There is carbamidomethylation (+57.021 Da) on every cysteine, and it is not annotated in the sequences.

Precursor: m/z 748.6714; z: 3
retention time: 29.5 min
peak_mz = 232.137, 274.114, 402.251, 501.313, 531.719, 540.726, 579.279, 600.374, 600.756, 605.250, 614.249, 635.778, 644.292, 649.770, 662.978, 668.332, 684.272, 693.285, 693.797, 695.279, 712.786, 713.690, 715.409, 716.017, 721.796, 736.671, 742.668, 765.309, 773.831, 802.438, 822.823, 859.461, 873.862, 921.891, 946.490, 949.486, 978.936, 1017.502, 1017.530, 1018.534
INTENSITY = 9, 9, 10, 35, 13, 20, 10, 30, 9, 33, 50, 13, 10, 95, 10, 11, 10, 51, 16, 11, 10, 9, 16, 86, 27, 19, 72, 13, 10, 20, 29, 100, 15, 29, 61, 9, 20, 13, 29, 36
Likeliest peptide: RRDSLDSS(ph)TEASGSDVVLGGR
Certainty: 30%
Alternatives: RRDSLDS(ph)STEASGSDVVLGGR 30%; RRDS(ph)LDSSTEASGSDVVLGGR 20%; RRDSLDSST(ph)EASGSDVVLGGR 10%
The fragments leave the site open.
Peak identities, taking the likeliest candidate: 232.137 (y2) | 402.251 (y4) | 501.313 (y5) | 540.726 (b9-H2O²⁺) | 600.374 (y6) | 605.250 (b10-H2O²⁺) | 614.249 (b10²⁺) | 644.292 (b12-H3PO4²⁺) | 649.770 (b11²⁺) | 684.272 (b12-H2O²⁺) | 693.285 (b12²⁺) | 712.786 (b13-H2O²⁺) | 715.409 (y7) | 716.017 (precursor-H3PO4³⁺) | 721.796 (b13²⁺) | 742.668 (precursor-H2O³⁺) | 765.309 (b14²⁺) | 773.831 (b15-H3PO4²⁺) | 802.438 (y8) | 822.823 (b15²⁺) | 859.461 (y9) | 921.891 (b17²⁺) | 946.490 (y10) | 1017.530 (y11) | 1018.534 (y11 M+1)

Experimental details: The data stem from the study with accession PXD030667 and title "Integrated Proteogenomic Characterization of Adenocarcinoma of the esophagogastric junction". Source organism: Homo sapiens. Enzymatic digestion was performed using trypsin. Spectrometer: autoflex.